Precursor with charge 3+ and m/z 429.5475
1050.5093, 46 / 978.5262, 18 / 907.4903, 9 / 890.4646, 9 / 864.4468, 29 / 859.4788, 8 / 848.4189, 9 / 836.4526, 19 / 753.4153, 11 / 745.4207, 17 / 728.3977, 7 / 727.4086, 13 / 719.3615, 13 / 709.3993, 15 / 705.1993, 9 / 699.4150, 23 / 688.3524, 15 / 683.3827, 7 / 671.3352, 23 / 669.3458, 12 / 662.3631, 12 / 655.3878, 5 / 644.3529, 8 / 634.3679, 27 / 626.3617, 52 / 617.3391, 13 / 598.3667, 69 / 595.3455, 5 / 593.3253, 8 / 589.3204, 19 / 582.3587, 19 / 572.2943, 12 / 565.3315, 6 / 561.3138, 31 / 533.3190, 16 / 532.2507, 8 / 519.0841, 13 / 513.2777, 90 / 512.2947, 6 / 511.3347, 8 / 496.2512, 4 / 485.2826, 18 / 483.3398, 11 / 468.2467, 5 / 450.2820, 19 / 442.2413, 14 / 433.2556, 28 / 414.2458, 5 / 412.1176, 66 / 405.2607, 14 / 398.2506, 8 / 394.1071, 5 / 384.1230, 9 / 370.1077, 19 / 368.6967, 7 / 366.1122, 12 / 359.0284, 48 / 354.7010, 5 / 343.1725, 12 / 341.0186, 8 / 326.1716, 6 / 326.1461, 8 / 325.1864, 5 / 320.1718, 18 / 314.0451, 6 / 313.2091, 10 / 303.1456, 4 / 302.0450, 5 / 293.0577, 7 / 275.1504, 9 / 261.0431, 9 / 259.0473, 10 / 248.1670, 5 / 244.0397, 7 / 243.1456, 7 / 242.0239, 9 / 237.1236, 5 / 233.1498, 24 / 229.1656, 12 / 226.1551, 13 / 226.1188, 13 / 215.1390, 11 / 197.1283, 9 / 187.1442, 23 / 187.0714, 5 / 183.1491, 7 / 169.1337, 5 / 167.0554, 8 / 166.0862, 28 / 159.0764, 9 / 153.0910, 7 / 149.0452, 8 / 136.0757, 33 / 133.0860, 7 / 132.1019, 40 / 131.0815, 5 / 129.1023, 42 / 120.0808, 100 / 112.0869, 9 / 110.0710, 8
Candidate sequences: {"RRFEFQADAF": "99%"}
Precursor error: +0.2 ppm
Explained intensity: 19%
Cleavages seen: 7 of 9
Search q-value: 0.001
Neutral mass: 1285.621 Da
Order not shown by the fragments: F3-E4
Peaks accounted for:
* 166.0862 = y1
* 237.1236 = y2
* 313.2091 = b2
* 589.3204 = b4
* 368.6967 = b5 2+
* 864.4468 = b6
* 468.2467 = b7 2+
* 1050.5093 = b8
* 572.2943 = b4-NH3
* 719.3615 = b5-NH3
* 836.4526 = a6
* 112.0869 = imm R-NH3
* 120.0808 = imm F

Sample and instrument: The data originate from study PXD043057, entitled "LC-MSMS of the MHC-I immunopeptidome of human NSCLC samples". Origin (species): Homo sapiens. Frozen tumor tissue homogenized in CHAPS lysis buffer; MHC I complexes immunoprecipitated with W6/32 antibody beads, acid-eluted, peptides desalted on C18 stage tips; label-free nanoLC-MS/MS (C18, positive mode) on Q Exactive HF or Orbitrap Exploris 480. Conditions of this sample: material: lung tumor tissue; clinical group: non-small cell lung carcinoma; extract: MHC class I immunoprecipitation (W6/32), eluted peptides. The peptides were analyzed without enzymatic digestion.